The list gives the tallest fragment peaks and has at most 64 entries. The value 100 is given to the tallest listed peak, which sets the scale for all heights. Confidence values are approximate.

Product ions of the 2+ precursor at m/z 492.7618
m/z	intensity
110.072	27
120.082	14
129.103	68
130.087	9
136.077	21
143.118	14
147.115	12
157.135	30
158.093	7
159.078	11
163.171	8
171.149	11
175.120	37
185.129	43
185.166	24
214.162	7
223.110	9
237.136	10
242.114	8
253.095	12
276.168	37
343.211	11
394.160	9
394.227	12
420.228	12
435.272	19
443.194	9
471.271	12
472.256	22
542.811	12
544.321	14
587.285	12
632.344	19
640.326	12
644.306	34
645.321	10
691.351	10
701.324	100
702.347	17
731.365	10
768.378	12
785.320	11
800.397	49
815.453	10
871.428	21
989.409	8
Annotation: 157.14 (a2) | 158.09 (y1-NH3) | 175.12 (y1) | 185.13 (b2) | 343.21 (y3) | 472.26 (y4) | 587.29 (y5) | 644.31 (y6) | 701.32 (y7) | 800.40 (y8) | 871.43 (y9)
Rank 1: LAVGGDEPAR (confidence 99%)
Molecular formula: C41H69N13O15 | Explained intensity: 41% | Observed mass: 983.509 Da | Residues the ladder does not order: P8-A9

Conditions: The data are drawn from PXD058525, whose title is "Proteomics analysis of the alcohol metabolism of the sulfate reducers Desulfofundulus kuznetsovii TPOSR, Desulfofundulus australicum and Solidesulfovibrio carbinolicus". Sample conditions: material: cells; genotype: wild type; treatment: electron donor: methanol; dose: 20 mM; medium: sulfate basal medium with cobalt and vitamin B12; time: mid-exponential phase. The proteins underwent trypsin digestion. Spectra were recorded on Orbitrap Exploris 480 using HCD fragmentation.